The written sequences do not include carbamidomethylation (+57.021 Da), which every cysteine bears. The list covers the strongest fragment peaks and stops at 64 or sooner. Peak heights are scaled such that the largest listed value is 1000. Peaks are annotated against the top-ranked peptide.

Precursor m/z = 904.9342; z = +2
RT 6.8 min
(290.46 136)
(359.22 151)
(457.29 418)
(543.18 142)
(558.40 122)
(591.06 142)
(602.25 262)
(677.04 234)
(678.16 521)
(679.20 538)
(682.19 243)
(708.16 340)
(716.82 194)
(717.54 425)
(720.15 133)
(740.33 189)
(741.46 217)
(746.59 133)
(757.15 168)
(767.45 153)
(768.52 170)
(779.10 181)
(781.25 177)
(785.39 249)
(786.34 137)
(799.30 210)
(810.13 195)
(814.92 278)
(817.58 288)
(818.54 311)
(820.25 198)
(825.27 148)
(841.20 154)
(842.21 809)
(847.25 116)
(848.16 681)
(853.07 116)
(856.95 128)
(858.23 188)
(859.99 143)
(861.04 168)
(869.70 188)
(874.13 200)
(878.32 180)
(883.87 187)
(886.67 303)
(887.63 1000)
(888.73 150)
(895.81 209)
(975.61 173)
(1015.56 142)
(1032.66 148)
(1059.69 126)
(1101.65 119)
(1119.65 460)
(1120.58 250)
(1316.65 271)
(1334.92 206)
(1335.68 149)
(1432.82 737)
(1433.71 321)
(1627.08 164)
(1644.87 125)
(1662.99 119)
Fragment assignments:
| m/z | ion |
|---|---|
| 359.22 | b4-H2O |
| 457.29 | y5 |
| 543.18 | b6-H2O |
| 558.40 | y6 |
| 708.16 | y16-H2O 2+ |
| 746.59 | y8 |
| 767.45 | y17 2+ |
| 817.58 | y9 |
| 975.61 | y11 |
| 1015.56 | y12-NH3 |
| 1032.66 | y12 |
| 1101.65 | y13-H2O |
| 1119.65 | y13 |
| 1120.58 | y13 isotope |
| 1432.82 | y16 |
| 1433.71 | y16 isotope |
| 1644.87 | b19-H2O |
| 1662.99 | b19 |
Candidate: SSTTPSESGGTATSTPAAAK (prob. 99%)
Mods: none
Formula: C72H121N21O33
Backbone bonds with an ion: 10 of 19
Protein: Tubulin-tyrsoine ligase-like protein (LINJ_11_0400, A4HUV1)
Residues whose order the peaks leave open: S1-T3, P5-E7, G10-T11, T13-S14, P16-A19

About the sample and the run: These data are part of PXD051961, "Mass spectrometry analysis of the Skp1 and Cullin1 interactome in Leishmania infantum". The sample comes from Leishmania infantum. Conditions of this sample: material: promastigote cells; genotype: 3xmyc-mCherry::SKP1 tagged; treatment: anti-myc pull-down, bait SKP1; extract: anti-myc immunoprecipitate, on-bead tryptic digest. Enzyme used for proteolysis: trypsin. Mass spectrometer: LTQ Orbitrap Velos. Fragmentation method: CID. Fragment m/z values are accurate only to about 0.5.